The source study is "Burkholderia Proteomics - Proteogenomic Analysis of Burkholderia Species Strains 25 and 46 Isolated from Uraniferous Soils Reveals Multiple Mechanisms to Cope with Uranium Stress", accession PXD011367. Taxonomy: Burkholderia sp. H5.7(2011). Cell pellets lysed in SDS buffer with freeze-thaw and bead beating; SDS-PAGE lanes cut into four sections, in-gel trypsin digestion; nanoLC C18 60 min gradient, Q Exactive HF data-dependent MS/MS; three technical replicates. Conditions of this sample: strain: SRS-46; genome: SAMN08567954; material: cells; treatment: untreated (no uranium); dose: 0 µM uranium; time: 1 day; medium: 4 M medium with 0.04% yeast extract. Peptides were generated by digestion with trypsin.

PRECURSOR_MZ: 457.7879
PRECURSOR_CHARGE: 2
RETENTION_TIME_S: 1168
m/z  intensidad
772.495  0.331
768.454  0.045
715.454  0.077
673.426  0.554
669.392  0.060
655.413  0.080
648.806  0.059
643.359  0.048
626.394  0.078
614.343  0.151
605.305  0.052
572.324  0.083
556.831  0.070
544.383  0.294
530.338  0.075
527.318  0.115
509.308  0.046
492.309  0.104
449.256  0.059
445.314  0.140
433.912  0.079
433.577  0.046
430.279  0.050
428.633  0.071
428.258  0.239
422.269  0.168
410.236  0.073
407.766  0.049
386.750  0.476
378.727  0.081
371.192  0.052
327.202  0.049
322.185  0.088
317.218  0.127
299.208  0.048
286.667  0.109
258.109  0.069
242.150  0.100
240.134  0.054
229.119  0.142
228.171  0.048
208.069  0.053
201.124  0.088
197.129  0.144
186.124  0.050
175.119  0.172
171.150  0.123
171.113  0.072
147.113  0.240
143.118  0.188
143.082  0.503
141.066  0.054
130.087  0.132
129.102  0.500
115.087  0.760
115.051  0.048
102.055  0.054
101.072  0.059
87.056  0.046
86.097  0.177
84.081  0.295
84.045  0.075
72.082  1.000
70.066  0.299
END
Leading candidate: AAVEVKAVK 99%
Share of listed intensity explained: 66% | Cleavages seen: 8 of 8 | Precursor neutral mass: 913.561 Da | Residues whose order the peaks leave open: none
Annotated peaks: 147.11 -> y1 +K; 317.22 -> y3 +AV; 445.31 -> y4 +K; 544.38 -> y5 +V; 673.43 -> y6 +E; 772.50 -> y7 +V; 386.75 -> y7++; 422.27 -> y8++ +A; 143.08 -> b2 +AA; 242.15 -> b3 +V; 371.19 -> b4 +E; 669.39 -> b7 +VKA; 129.10 -> y1-H2O; 130.09 -> y1-NH3; 228.17 -> y2-H2O; 299.21 -> y3-H2O; 655.41 -> y6-H2O; 115.09 -> a2; 143.12 -> int. AV-CO; 171.11 -> int. AV; 201.12 -> int. VE-CO; 229.12 -> int. VE; 72.08 -> V immonium; 84.05 -> E-H2O immonium; 84.08 -> K-NH3 immonium; 102.06 -> E immonium